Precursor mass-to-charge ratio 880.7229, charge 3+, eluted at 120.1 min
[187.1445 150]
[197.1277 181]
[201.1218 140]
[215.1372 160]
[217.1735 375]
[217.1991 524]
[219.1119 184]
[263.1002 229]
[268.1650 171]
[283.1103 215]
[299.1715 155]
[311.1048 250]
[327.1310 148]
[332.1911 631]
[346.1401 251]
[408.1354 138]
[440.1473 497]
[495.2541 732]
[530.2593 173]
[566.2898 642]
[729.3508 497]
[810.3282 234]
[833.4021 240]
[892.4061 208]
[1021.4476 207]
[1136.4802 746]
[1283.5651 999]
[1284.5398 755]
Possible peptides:
1. M(ox)YESSPVAFDTIFDEYYAYGQK 99%
PTMs: oxidation on M1; Calculated mass: 2639.1414 Da; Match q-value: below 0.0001; Protein match: Adenylosuccinate synthetase (purA, Q8DW14); Location: 174-195; Order taken from the database: M1-Y2, S4-V7, A8-I12, G20-K22
Fragment ions: 332.1911 is y3; 495.2541 is y4; 566.2898 is y5; 729.3508 is y6; 892.4061 is y7; 1021.4476 is y8; 1136.4802 is y9; 1283.5651 is y10; 311.1048 is b2; 440.1473 is b3; 810.3282 is b7; 283.1103 is a2; 187.1445 is internal TI-CO; 197.1277 is internal PV; 215.1372 is internal TI; 219.1119 is internal AF; 263.1002 is internal FD; 268.1650 is internal PVA; 327.1310 is internal YY; 408.1354 is internal DEY; 530.2593 is internal PVAFD

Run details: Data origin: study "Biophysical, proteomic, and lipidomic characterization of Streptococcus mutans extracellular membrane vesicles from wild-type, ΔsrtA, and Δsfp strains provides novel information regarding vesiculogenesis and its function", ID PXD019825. The sample originates from Streptococcus mutans serotype C. The sample: material: cytoplasmic membrane; medium: Terleckyj defined medium; genotype: sfp deletion. The peptides result from digestion with trypsin. Recorded on Q Exactive HF.